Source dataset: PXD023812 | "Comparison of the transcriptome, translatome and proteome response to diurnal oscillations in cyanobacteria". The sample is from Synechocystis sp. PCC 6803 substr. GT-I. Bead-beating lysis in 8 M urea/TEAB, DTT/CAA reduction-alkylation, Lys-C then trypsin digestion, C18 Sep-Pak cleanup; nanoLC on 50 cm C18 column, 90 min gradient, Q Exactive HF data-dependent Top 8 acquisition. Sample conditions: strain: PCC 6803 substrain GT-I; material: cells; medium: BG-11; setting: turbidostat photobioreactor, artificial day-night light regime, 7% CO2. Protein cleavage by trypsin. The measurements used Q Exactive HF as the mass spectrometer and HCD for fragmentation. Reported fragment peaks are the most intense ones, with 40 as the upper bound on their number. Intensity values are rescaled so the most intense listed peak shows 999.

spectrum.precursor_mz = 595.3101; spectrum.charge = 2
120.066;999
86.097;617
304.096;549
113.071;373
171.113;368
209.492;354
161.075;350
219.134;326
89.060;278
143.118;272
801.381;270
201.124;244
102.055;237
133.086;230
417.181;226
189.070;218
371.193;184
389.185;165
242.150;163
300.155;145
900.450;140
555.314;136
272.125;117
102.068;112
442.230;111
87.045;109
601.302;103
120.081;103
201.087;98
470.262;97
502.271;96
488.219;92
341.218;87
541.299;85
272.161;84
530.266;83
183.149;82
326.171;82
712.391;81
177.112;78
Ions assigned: y1 +T (120.066) | y2 +V (219.134) | b2 +GM (189.070) | b3 +D (304.096) | b4 +I (417.181) | b5 +L (530.266) | b6 +A (601.302) | b8 +EA (801.381) | b9 +V (900.450) | y1-H2O (102.055) | y2-H2O (201.124) | y3-H2O (272.161) | a2 (161.075) | a4 (389.185) | a5 (502.271) | internal-AV-CO (143.118) | internal-AV (171.113) | internal-AE (201.087) | internal-AVA (242.150) | internal-AEA (272.125) | internal-EAV (300.155) | internal-AVAV (341.218) | internal-AEAV (371.193) | imm. L/I (86.097)
Ranking:
1. GMDILAEAVAVT (0.99)
PTMs: none
Mass error: -0.3 ppm
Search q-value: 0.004
Source protein: Chaperonin GroEL 1 (groEL1, Q05972)
Protein positions: 18-29
Cleavage: one end was not made by the enzyme